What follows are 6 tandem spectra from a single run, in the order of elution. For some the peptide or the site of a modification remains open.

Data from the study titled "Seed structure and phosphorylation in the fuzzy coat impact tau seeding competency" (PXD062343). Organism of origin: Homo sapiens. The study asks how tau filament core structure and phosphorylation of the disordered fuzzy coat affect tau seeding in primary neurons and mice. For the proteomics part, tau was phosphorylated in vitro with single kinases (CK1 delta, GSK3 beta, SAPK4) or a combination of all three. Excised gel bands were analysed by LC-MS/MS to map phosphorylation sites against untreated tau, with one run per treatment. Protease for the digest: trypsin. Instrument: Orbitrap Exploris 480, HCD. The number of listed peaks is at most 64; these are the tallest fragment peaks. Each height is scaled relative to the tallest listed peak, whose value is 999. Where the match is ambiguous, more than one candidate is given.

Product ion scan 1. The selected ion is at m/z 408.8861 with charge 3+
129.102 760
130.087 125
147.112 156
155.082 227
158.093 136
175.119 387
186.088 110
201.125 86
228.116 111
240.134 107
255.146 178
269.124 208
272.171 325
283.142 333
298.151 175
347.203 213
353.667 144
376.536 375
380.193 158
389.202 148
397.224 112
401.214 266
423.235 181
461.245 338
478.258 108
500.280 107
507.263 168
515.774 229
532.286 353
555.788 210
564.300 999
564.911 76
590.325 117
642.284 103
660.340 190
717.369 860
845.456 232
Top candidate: PPGQKGQANATR
Probability: 99%
Other contenders: nothing close
Error: -0.5 ppm
Share of listed intensity explained: 64%
Residues the ladder does not order: G3-Q4, A10-T11
Annotated peaks: 175.119 -> y1, 347.203 -> y3, 461.245 -> y4, 532.286 -> y5, 660.340 -> y6, 717.369 -> y7, 845.456 -> y8, 423.235 -> y8 2+, 515.774 -> y10 2+, 564.300 -> y11 2+, 376.536 -> y11 3+, 380.193 -> b4, 158.093 -> y1-NH3, 478.258 -> y9-H2O 2+, 507.263 -> y10-NH3 2+, 555.788 -> y11-NH3 2+, 155.082 -> int. PG, 186.088 -> int. GQ, 283.142 -> int. PGQ

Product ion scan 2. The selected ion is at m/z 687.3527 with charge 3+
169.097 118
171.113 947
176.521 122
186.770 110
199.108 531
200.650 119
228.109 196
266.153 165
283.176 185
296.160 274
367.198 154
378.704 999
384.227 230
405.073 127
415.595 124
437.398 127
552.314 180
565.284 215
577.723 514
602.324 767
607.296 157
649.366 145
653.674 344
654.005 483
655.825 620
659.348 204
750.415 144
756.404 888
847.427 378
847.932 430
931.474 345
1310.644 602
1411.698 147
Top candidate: TPPAPK(+57.02)TPPSSGEPPKSGDR
Probability: 40%
Other contenders: nothing close
Annotated peaks: 659.348 -> y6, 756.404 -> y7, 378.704 -> y7 2+, 607.296 -> y12 2+, 1310.644 -> y13, 655.825 -> y13 2+, 847.427 -> y16 2+, 931.474 -> y18 2+, 653.674 -> y19 3+, 199.108 -> b2, 296.160 -> b3, 367.198 -> b4, 649.366 -> b6, 750.415 -> b7, 171.113 -> a2, 169.097 -> int. PA, 283.176 -> int. PK(+57.02), 384.227 -> int. PK(+57.02)T, 552.314 -> int. PAPK(+57.02)T, 654.005 -> y19 3+ isotope, 847.932 -> y16 2+ isotope

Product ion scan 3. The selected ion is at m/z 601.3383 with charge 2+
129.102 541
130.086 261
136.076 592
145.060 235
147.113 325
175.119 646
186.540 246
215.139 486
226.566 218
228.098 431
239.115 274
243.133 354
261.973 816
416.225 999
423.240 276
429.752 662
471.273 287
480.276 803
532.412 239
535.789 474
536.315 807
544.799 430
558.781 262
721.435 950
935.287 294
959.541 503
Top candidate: IETHK(+57.02)LTFR
Probability: 75%
Other contenders: nothing close
Annotated peaks: 175.119 -> y1, 423.240 -> y3, 536.315 -> y4, 721.435 -> y5, 429.752 -> y6 2+, 959.541 -> y7, 480.276 -> y7 2+, 544.799 -> y8 2+, 243.133 -> b2, 471.273 -> y7-H2O 2+, 535.789 -> y8-H2O 2+, 215.139 -> a2, 239.115 -> int. TH

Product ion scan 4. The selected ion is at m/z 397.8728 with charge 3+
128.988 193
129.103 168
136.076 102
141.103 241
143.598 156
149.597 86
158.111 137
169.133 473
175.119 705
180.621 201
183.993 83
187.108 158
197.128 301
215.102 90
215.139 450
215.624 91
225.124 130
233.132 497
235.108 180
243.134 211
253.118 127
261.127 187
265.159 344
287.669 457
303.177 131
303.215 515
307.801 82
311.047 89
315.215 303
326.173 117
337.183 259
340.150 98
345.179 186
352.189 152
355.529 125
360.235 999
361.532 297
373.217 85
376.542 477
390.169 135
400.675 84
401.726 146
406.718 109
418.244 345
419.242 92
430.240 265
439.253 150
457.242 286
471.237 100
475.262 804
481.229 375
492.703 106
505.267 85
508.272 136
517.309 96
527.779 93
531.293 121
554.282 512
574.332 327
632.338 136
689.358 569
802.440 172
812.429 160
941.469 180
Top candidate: M(+15.99)LELDVDK(+57.02)R
Probability: 60%
Other contenders: M(+15.99)LELDVD(+57.02)KR 15%
The site of the modification is ambiguous.
Annotated peaks for the first candidate: 175.119 -> y1, 360.235 -> y2, 180.621 -> y2 2+, 475.262 -> y3, 574.332 -> y4, 287.669 -> y4 2+, 689.358 -> y5, 345.179 -> y5 2+, 802.440 -> y6, 401.726 -> y6 2+, 261.127 -> b2, 390.169 -> b3, 457.242 -> y7-H2O 2+, 197.128 -> b2-CH4SO, 326.173 -> b3-CH4SO, 439.253 -> b4-CH4SO, 554.282 -> b5-CH4SO, 233.132 -> a2, 376.542 -> prec-CH4SO 3+

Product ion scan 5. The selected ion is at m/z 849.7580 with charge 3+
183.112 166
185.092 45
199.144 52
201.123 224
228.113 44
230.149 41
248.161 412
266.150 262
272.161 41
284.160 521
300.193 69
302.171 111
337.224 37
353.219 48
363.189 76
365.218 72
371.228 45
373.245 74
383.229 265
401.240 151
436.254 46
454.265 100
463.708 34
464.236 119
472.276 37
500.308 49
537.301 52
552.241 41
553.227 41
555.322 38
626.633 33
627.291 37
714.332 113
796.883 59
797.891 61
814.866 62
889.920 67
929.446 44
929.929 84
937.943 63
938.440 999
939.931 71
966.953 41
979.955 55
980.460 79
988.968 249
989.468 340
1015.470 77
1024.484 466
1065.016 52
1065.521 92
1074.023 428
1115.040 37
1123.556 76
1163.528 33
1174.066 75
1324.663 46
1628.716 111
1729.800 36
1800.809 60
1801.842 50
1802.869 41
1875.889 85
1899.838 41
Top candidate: VTTVVATPGQ(+0.98)GPDRPQEVSYTDTK
Probability: 90%
Other contenders: nothing close
Error: +0.8 ppm
Share of listed intensity explained: 78%
Residues the ladder does not order: V1-T2, G9-Q10, G11-V18, S19-Y20, T23-K24
Annotated peaks: 248.161 -> y2, 363.189 -> y3, 464.236 -> y4, 714.332 -> y6, 796.883 -> y14 2+, 889.920 -> y16 2+, 1875.889 -> y17, 938.440 -> y17 2+, 988.968 -> y18 2+, 1024.484 -> y19 2+, 1074.023 -> y20 2+, 1123.556 -> y21 2+, 1174.066 -> y22 2+, 201.123 -> b2, 302.171 -> b3, 401.240 -> b4, 500.308 -> b5, 230.149 -> y2-H2O, 929.446 -> y17-H2O 2+, 929.929 -> y17-NH3 2+, 979.955 -> y18-H2O 2+, 980.460 -> y18-NH3 2+, 1015.470 -> y19-H2O 2+, 1065.016 -> y20-H2O 2+, 1115.040 -> y21-NH3 2+, 183.112 -> b2-H2O, 284.160 -> b3-H2O, 383.229 -> b4-H2O, 373.245 -> a4, 199.144 -> int. VV, 272.161 -> int. VAT, 300.193 -> int. TVV, 371.228 -> int. TVVA, 553.227 -> int. PGQ(+0.98)GPD, 989.468 -> y18 2+ isotope, 1065.521 -> y20-H2O 2+ isotope

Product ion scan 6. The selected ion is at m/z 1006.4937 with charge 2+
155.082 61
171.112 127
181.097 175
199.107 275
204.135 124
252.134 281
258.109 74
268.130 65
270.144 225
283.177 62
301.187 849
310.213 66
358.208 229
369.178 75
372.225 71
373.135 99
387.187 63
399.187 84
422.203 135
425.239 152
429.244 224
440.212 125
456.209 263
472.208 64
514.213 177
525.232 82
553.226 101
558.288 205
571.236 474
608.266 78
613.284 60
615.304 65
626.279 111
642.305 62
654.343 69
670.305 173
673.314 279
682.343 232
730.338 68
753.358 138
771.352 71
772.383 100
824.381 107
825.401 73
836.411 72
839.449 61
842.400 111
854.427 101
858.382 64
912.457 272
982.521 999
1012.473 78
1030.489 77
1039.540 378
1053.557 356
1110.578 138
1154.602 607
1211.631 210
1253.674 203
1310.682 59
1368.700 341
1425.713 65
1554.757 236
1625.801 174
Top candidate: STPTAE(+57.02)DVTAPLVDEGAPGK
Probability: 70%
Other contenders: nothing close
Annotated peaks: 204.135 -> y2, 301.187 -> y3, 372.225 -> y4, 429.244 -> y5, 558.288 -> y6, 673.314 -> y7, 772.383 -> y8, 982.521 -> y10, 1053.557 -> y11, 1154.602 -> y12, 1253.674 -> y13, 1368.700 -> y14, 1554.757 -> y15, 1625.801 -> y16, 912.457 -> y18 2+, 387.187 -> b4, 858.382 -> b8, 283.177 -> y3-H2O, 268.130 -> b3-H2O, 369.178 -> b4-H2O, 440.212 -> b5-H2O, 626.279 -> b6-H2O, 155.082 -> int. PG, 171.112 -> int. TP-CO, 181.097 -> int. TP-H2O, 199.107 -> int. TP, 252.134 -> int. PTA-H2O, 258.109 -> int. AE(+57.02), 270.144 -> int. PTA, 310.213 -> int. PLV, 373.135 -> int. AE(+57.02)D, 425.239 -> int. PLVD, 456.209 -> int. PTAE(+57.02), 571.236 -> int. PTAE(+57.02)D, 670.305 -> int. PTAE(+57.02)DV